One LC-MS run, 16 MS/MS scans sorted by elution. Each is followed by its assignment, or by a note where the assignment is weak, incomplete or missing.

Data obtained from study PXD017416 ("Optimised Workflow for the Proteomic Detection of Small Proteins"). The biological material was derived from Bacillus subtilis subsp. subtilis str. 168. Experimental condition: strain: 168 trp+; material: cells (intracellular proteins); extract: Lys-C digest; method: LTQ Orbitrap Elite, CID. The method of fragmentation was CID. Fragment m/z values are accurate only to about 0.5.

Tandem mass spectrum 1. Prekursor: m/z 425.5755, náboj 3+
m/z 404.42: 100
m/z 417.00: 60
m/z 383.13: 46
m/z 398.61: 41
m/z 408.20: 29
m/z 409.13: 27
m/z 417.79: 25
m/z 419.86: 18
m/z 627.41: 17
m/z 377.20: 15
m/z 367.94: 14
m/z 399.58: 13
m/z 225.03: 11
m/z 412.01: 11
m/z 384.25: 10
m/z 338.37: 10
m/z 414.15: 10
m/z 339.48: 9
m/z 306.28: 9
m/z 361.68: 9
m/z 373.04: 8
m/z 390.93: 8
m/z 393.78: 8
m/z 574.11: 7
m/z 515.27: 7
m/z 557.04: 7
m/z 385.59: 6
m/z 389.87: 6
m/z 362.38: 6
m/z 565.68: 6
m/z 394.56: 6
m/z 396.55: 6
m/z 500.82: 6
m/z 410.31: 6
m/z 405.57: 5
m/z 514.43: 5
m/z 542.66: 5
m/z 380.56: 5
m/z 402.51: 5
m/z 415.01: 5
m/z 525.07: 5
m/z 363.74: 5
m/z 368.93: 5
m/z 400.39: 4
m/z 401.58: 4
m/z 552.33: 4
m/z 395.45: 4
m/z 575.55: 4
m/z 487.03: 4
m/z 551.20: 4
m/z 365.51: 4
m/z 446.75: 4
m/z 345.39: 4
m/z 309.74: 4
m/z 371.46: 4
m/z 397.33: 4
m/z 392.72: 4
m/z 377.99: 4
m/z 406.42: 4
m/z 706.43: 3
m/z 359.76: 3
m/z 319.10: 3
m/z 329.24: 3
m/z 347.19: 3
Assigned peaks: none
ID: none found

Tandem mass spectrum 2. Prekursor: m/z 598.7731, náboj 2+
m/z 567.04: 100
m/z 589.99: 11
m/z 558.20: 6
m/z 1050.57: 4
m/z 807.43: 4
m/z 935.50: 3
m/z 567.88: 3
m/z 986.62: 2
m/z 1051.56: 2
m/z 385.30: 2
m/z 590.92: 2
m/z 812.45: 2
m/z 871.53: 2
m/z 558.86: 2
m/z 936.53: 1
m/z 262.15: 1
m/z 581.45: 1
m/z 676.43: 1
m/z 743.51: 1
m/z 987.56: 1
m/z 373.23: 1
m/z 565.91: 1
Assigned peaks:
b3+ +RVE: 385.30
b6+ +SM[Oxidation]G: 676.43
b7+ +M: 807.43
b8+ +Q: 935.50
b9+ +D: 1050.57
prec-H2O++: 589.99
b8+ M+1: 936.53
b9+ M+1: 1051.56
ID: RVESM[Oxidation]GMQDK 80%; alternatively RVESMGM[Oxidation]QDK 10%
The site of the modification is ambiguous.
Source protein: Transcription termination/antitermination protein NusG (nusG, Q06795); Residues: 25-34

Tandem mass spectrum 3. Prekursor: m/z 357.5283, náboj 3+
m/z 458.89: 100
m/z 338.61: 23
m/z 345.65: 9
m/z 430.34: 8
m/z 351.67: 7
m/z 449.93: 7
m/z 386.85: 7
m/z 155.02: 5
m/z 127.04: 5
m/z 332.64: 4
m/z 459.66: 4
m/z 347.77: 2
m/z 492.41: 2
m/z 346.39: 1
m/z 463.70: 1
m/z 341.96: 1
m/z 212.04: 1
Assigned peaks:
y7++: 386.85
y9++ +GS: 458.89
y10+++ +P: 338.61
b2+ +GP: 155.02
b3+ +G: 212.04
y9-H2O++: 449.93
b8-H2O++: 347.77
a2+: 127.04
prec-H2O+++: 351.67
ID: GPGSGREAAIR 90%
Modified residues: none; Calculated monoisotopic mass: 1069.5629 Da; Precursor mass error: +0.2 ppm; Source protein: Small ribosomal subunit protein uS11 (rpsK, P04969); Residues: 90-100

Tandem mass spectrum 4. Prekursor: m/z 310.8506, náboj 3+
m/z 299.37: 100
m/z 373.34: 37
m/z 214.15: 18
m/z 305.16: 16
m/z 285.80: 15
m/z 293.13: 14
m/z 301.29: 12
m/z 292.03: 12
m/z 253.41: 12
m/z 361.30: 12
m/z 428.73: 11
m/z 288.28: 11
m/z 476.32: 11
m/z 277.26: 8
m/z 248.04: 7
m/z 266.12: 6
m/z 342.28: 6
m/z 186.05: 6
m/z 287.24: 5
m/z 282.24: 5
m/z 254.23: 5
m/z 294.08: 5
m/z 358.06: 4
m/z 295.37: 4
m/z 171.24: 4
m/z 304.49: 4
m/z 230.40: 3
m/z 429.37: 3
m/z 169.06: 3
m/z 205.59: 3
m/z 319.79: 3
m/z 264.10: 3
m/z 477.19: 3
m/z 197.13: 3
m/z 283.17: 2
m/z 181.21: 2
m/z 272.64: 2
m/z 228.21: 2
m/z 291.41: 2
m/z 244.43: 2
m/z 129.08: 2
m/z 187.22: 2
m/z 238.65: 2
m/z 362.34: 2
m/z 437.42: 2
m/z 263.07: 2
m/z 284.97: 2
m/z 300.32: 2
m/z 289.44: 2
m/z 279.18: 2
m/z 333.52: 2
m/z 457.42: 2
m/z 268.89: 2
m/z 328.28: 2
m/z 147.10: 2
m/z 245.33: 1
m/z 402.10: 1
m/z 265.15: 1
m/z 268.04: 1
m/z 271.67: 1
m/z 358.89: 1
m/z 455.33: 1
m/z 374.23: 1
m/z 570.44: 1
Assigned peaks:
y3+ +LTK: 361.30
y4+ +D: 476.32
y5++ +I: 295.37
y6++ +R: 373.34
y7+++ +Q: 292.03
b2+ +GQ: 186.05
b5++ +RID: 285.80
prec-H2O+++: 305.16
y3+ M+1: 362.34
y4+ M+1: 477.19
ID: GQRIDLTK 99%
Modified residues: none; Calculated monoisotopic mass: 929.5294 Da; Precursor mass error: +0.6 ppm

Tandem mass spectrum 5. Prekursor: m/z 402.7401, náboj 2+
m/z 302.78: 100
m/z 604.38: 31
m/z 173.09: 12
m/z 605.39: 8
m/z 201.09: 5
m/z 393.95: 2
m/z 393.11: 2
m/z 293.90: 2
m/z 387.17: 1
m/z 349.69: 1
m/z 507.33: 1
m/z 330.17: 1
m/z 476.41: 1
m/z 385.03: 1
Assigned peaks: none
ID: unidentified

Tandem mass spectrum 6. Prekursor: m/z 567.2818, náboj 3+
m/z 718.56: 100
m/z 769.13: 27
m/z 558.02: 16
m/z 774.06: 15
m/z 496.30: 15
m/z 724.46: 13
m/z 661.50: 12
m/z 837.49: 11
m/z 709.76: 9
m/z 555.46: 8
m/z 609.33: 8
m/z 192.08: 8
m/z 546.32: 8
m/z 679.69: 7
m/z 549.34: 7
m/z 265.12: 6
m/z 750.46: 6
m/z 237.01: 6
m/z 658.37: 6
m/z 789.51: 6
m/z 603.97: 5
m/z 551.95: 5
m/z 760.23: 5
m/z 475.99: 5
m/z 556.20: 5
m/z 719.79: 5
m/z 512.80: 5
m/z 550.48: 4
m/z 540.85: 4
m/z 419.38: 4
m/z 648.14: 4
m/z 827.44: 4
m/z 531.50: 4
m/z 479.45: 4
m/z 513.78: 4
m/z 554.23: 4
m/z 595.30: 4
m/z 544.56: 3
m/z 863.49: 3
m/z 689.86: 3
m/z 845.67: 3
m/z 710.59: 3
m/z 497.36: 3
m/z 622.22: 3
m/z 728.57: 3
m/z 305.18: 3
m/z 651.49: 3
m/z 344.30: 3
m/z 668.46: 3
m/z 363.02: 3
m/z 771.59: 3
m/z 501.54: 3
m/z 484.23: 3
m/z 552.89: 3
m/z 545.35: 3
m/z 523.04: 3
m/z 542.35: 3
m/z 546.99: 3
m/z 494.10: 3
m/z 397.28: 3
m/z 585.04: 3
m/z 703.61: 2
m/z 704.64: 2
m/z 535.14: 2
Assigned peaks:
y4+: 496.30
y5+ +L: 609.33
y4+ M+1: 497.36
ID: TPLSEFGFDPLAYSR 25%

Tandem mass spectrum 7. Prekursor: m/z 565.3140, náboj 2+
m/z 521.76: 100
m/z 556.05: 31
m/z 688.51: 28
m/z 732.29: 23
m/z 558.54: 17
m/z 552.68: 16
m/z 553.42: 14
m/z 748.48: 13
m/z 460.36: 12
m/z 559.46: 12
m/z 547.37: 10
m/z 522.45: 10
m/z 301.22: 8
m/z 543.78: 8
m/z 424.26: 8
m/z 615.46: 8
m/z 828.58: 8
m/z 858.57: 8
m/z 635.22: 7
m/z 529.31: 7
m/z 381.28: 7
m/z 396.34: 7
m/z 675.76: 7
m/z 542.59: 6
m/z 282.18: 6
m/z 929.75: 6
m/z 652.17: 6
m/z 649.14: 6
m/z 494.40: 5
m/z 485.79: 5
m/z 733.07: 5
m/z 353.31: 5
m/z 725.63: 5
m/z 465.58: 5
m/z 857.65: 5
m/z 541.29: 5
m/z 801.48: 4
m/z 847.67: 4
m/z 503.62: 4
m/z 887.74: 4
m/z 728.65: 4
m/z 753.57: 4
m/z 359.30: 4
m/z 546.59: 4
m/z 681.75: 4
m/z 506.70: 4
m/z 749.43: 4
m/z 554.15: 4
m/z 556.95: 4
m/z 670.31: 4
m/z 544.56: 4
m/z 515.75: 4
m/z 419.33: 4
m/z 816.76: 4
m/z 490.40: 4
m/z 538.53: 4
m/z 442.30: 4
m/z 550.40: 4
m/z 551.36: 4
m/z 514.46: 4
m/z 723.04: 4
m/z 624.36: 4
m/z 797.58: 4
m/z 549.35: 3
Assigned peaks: none
ID: not identified

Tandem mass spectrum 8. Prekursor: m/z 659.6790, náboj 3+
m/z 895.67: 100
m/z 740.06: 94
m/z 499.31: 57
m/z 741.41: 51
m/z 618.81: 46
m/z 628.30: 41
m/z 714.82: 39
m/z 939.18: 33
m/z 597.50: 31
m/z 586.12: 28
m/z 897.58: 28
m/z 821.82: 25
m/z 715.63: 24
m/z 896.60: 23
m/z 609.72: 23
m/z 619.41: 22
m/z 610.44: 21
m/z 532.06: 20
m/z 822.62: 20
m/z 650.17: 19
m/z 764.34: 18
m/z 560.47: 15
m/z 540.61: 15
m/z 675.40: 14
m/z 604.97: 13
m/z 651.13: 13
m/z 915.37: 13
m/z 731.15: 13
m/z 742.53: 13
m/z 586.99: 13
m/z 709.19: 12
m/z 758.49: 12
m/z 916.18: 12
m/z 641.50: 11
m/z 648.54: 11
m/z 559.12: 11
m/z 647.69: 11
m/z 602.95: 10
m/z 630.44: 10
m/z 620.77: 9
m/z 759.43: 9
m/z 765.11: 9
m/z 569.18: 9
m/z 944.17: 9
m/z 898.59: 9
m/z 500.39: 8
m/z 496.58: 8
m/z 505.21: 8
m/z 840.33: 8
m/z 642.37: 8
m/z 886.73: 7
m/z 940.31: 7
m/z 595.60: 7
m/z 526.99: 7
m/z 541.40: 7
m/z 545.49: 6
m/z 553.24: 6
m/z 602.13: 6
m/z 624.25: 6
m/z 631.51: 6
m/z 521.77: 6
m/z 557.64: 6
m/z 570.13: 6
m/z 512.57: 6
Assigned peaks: none
ID: no reliable match

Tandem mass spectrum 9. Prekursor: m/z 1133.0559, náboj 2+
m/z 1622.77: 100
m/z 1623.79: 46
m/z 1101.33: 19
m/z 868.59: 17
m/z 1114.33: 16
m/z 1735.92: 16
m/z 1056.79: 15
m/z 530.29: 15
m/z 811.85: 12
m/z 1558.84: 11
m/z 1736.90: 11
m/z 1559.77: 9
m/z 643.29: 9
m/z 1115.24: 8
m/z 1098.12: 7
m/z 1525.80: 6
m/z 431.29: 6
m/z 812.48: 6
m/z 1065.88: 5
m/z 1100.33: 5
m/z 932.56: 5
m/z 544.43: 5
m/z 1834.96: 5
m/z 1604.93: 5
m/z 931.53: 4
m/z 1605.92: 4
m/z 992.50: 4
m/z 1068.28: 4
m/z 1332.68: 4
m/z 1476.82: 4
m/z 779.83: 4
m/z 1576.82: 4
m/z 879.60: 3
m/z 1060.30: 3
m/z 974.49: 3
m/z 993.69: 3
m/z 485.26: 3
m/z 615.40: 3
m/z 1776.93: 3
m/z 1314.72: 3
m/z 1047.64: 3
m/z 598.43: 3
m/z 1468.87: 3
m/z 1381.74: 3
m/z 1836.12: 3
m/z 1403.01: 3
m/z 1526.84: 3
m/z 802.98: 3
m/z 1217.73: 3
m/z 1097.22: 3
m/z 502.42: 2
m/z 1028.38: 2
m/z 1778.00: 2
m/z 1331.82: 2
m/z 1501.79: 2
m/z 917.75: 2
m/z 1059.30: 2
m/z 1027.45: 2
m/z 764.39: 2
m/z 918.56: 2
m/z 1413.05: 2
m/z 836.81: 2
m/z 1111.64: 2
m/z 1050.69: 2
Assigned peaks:
y6+: 764.39
y7+ +D: 879.60
y8+ +I: 992.50
y11+ +NC[Carbamidomethyl]D: 1381.74
y12+ +S: 1468.87
y13+ +G: 1525.80
y14+ +P: 1622.77
y14++: 811.85
y15+ +L: 1735.92
y15++: 868.59
y16+ +V: 1834.96
b4+: 431.29
b5+ +V: 530.29
b6+ +L: 643.29
b14+: 1501.79
a5+: 502.42
a6+: 615.40
y13+ M+1: 1526.84
y14+ M+1: 1623.79
y15+ M+1: 1736.90
y16+ M+1: 1836.12
ID: FAVIVLPGSNC[Carbamidomethyl]DIDM[Oxidation]YHAVK 98%
Modified residues: carbamidomethylation on C11 and oxidation on M15; Calculated monoisotopic mass: 2264.0970 Da; Precursor mass error: +0.1 ppm; Source protein: Phosphoribosylformylglycinamidine synthase subunit PurQ (purQ, P12041); Residues: 3-22

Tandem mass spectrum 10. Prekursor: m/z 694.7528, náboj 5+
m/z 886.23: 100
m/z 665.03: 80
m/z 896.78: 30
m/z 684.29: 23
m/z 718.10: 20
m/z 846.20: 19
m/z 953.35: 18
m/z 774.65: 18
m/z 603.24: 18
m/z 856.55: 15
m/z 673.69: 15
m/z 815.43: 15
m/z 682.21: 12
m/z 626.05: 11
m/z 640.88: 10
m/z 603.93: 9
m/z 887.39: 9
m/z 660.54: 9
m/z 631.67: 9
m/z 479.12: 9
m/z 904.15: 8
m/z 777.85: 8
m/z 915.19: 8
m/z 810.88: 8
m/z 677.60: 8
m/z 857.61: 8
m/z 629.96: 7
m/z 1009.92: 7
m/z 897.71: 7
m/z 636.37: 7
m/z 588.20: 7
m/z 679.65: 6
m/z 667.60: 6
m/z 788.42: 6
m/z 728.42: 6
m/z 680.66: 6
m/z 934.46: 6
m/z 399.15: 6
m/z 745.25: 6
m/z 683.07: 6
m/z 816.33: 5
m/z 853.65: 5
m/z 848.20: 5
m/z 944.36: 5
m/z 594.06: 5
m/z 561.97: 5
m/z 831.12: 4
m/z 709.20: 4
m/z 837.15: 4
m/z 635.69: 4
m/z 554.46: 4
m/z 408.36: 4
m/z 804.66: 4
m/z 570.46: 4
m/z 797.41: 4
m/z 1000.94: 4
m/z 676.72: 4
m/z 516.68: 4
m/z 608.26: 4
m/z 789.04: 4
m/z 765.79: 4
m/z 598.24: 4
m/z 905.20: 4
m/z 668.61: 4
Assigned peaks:
y10++: 631.67
y14++: 846.20
y15++ +T: 896.78
y16++ +L: 953.35
y17+++ +I: 673.69
y23+++: 886.23
y24+++ +S: 915.19
b7+: 728.42
b8+ +S: 815.43
b8+ M+1: 816.33
ID: THESDTGSPEVQIAILTDSINNLNEHLRTHK 90%
Modified residues: none; Calculated monoisotopic mass: 3468.7233 Da; Precursor mass error: +1.2 ppm; Source protein: Small ribosomal subunit protein uS15 (rpsO, P21473); Residues: 17-47

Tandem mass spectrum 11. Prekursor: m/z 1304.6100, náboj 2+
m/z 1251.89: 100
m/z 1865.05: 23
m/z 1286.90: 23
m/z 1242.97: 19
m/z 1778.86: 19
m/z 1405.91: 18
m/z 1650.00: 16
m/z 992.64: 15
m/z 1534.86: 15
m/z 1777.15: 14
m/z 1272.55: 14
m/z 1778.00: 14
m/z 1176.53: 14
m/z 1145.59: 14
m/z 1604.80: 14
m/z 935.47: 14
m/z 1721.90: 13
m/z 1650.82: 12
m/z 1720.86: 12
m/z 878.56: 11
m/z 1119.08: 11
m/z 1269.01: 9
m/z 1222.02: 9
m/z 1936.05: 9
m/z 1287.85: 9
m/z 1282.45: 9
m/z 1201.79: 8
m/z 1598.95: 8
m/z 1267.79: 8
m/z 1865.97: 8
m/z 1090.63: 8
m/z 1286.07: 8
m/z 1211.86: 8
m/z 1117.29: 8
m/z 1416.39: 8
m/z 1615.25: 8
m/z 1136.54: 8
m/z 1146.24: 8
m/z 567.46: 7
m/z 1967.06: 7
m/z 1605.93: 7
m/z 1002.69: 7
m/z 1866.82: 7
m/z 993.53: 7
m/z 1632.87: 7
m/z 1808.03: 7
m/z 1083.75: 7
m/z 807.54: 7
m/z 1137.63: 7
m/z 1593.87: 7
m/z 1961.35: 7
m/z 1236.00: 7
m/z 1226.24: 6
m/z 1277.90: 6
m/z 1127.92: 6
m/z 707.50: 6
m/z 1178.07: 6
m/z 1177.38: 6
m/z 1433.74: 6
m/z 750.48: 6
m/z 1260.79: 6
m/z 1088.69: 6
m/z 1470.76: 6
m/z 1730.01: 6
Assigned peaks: none
ID: unassigned

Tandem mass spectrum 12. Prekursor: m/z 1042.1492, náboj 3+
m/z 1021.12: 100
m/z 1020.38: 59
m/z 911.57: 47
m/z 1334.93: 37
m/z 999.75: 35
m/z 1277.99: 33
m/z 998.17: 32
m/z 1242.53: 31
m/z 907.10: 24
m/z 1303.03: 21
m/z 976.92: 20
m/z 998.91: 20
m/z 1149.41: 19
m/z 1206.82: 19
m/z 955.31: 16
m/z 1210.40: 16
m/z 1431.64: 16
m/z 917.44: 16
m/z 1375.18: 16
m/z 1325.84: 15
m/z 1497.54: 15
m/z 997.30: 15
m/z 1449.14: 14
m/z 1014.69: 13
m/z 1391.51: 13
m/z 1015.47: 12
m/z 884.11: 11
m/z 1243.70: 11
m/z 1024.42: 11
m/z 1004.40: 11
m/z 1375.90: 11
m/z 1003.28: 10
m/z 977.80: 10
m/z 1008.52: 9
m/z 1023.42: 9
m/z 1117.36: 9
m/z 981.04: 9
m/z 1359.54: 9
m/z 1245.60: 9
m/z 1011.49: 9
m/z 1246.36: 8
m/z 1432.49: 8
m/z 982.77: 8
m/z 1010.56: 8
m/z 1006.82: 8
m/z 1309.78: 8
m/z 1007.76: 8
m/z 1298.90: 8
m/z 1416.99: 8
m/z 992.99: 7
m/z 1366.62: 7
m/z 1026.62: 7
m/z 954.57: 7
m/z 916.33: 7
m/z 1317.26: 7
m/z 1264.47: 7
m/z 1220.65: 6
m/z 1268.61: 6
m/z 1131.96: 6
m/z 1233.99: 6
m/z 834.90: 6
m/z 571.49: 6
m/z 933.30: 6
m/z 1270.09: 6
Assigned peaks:
y12+: 1264.47
y18++: 999.75
y21++ +VEA: 1149.41
y22++ +D: 1206.82
y23++ +A: 1242.53
y24++ +A: 1277.99
y25++ +N: 1334.93
y26++ +L: 1391.51
y27++ +D: 1449.14
y28++ +P: 1497.54
b26++: 1375.18
b26+++: 917.44
b27++ +I: 1431.64
b28+++ +E: 998.17
y24-H2O++: 1268.61
b25++ or y25-H2O++: 1325.84
ID: MPDLNAADVEAAM[Oxidation]RMVEGTARSM[Oxidation]GIVIED 40%; alternatively MPDLNAADVEAAMRM[Oxidation]VEGTARSM[Oxidation]GIVIED 40%; alternatively MPDLNAADVEAAM[Oxidation]RM[Oxidation]VEGTARSMGIVIED 15%
The site of the modification is ambiguous.
Source protein: Large ribosomal subunit protein uL11 (rplK, Q06796); Residues: 113-141

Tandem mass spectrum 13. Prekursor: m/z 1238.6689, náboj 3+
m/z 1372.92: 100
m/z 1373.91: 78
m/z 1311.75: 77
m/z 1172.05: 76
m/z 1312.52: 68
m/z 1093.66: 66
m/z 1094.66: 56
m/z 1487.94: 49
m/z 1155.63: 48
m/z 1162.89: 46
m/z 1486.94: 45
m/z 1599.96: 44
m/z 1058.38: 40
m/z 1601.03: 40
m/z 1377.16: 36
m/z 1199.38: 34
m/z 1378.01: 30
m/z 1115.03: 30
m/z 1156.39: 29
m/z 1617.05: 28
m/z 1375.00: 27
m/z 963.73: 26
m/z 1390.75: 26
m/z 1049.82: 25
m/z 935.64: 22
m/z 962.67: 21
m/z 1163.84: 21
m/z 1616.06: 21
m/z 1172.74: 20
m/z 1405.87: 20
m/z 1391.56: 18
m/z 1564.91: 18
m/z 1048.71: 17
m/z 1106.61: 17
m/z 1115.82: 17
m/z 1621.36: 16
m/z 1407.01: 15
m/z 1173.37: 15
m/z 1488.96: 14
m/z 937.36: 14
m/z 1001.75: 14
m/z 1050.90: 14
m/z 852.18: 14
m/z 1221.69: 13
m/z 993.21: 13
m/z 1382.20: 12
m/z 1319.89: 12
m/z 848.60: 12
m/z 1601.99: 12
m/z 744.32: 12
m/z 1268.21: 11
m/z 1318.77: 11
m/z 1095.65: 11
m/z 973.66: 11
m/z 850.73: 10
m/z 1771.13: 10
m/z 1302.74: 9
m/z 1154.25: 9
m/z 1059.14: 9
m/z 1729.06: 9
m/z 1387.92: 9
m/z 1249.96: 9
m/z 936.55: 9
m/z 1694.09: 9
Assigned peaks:
y7+: 848.60
y8+ +S: 935.64
y9+ +L: 1048.71
y12+ +PLN: 1372.92
y13+ +N: 1486.94
y14+ +L: 1599.96
y22++: 1155.63
y27++: 1377.16
b9+: 962.67
b10+ +M: 1093.66
b13+ +PGA: 1318.77
b14+ +S: 1405.87
b21++: 1001.75
b24++ +ILN: 1172.05
b11-H2O+: 1172.74
b22++ or y31+++: 1058.38
b23++ or y33+++: 1115.03
y10+ or b24-H2O++: 1162.89
y8+ M+1: 936.55
b10+ M+1: 1094.66
y12+ M+1: 1373.91
b14+ M+1: 1407.01
y13+ M+1: 1487.94
y14+ M+1: 1601.03
ID: LEELGVHAIMPGASPIGSGQGILNPLNLSFIIEQAK 90%
Modified residues: none; Calculated monoisotopic mass: 3712.9862 Da; Precursor mass error: -0.4 ppm; Source protein: Thiazole synthase (thiG, O31618); Residues: 143-178

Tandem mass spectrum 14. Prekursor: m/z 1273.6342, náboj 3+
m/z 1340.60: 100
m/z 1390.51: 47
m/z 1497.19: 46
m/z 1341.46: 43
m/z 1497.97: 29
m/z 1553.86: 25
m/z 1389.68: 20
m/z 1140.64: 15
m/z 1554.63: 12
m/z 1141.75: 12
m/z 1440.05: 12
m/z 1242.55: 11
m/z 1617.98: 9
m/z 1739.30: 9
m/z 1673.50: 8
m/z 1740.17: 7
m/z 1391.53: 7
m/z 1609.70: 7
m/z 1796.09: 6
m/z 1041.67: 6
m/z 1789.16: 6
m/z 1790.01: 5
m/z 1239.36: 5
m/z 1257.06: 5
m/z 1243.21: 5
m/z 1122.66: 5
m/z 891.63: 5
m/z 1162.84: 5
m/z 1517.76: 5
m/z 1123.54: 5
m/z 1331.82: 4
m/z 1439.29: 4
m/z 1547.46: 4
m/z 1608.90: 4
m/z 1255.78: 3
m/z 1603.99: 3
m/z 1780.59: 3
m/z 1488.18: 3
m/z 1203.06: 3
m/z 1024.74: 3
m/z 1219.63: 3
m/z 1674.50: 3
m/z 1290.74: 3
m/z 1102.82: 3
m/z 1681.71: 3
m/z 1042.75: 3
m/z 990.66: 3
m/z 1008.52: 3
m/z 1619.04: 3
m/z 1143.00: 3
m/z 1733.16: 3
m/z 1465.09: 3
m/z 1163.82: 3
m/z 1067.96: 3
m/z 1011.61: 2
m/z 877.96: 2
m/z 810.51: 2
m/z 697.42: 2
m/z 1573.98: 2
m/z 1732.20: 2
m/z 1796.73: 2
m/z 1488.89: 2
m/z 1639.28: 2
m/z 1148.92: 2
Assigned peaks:
y7+: 891.63
y8+ +V: 990.66
y10+ +TA: 1162.84
y21++: 1242.55
y23++ +PV: 1340.60
y24++ +V: 1389.68
y25++ +V: 1439.29
y26++ +D: 1497.19
y30++: 1739.30
b9+: 1041.67
b10+ +V: 1140.64
b6-NH3+: 697.42
b7-NH3+: 810.51
b10-H2O+: 1122.66
b11-H2O+: 1219.63
b9+ M+1: 1042.75
b10+ M+1: 1141.75
y10+ M+1: 1163.82
ID: TQIDQQIDVVPVSDFTQYDHVLDTAVSFNWIPK 90%
Modified residues: none; Calculated monoisotopic mass: 3817.8839 Da; Precursor mass error: -0.8 ppm; Source protein: 5-methyltetrahydropteroyltriglutamate--homocysteine methyltransferase (metE, P80877); Residues: 51-83

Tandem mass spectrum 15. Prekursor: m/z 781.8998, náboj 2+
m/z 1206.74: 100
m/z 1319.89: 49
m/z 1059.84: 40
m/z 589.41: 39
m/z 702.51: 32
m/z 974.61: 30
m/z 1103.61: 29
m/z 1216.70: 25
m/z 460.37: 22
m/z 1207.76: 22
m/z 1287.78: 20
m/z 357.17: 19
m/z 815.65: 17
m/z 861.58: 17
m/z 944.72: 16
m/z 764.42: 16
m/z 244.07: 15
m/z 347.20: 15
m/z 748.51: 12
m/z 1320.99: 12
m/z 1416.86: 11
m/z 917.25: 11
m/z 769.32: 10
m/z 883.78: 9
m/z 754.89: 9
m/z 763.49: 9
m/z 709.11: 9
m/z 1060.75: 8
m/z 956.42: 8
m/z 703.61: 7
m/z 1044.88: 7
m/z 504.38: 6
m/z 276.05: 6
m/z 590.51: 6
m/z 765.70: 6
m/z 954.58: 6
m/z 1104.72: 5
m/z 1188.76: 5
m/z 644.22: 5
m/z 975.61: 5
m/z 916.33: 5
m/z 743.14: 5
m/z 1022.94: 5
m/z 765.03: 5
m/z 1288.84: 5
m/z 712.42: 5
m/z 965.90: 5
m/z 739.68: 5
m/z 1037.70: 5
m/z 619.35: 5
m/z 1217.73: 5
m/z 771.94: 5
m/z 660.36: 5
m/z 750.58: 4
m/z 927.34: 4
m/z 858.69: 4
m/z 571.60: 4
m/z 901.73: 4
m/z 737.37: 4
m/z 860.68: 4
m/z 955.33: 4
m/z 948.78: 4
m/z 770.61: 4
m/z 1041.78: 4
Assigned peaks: none
ID: not identified

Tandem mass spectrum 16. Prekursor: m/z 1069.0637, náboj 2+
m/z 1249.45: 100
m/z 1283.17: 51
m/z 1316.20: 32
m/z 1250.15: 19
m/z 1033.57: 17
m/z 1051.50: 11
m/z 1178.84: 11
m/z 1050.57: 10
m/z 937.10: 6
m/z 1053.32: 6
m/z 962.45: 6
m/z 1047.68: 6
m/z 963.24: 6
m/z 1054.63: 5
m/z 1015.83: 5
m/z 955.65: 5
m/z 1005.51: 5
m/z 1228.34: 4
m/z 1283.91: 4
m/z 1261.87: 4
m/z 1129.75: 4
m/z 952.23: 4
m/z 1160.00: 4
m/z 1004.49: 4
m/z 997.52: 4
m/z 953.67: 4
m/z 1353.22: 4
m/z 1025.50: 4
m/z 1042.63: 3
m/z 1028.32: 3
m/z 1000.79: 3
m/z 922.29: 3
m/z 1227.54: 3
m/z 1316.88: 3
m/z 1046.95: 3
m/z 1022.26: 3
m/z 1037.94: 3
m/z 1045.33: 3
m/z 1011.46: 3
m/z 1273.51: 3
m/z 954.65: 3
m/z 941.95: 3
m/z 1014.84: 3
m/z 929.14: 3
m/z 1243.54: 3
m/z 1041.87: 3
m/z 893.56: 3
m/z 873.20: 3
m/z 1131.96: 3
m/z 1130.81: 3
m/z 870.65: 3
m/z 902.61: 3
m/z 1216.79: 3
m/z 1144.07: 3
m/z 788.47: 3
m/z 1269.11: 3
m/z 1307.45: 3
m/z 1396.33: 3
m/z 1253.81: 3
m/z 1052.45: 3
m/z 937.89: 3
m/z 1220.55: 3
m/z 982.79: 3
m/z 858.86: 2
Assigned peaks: none
ID: none found